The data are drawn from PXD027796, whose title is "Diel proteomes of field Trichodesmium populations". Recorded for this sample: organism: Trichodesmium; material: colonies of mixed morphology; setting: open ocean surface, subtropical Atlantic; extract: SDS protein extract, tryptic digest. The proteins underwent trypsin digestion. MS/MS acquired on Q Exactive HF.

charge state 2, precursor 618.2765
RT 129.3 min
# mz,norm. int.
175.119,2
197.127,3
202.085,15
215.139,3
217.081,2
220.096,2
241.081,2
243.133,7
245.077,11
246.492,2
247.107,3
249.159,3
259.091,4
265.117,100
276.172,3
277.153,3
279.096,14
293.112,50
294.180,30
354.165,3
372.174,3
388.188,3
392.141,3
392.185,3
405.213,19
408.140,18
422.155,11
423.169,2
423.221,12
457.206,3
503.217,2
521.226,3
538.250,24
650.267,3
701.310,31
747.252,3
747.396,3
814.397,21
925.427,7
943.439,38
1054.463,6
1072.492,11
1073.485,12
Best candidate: YEELYDEFK
Conf.: 0.99
Calculated mass: 1234.5394 Da; Precursor neutral mass: 1234.538 Da; Order taken from the database: Y1-E2, F8-K9
Ions assigned: 294.180 (y(2)), 423.221 (y(3)), 538.250 (y(4)), 701.310 (y(5)), 814.397 (y(6)), 943.439 (y(7)), 293.112 (b(2)), 422.155 (b(3)), 276.172 (y(2)-H2O), 277.153 (y(2)-NH3), 405.213 (y(3)-H2O), 521.226 (y(4)-NH3), 925.427 (y(7)-H2O), 1054.463 (y(8)-H2O), 265.117 (a(2)), 215.139 (internal-EL-CO), 217.081 (internal-DE-CO), 241.081 (internal-EE-H2O), 243.133 (internal-EL), 245.077 (internal-DE), 259.091 (internal-EE), 279.096 (internal-YD), 354.165 (internal-EEL-H2O), 372.174 (internal-EEL), 408.140 (internal-YDE)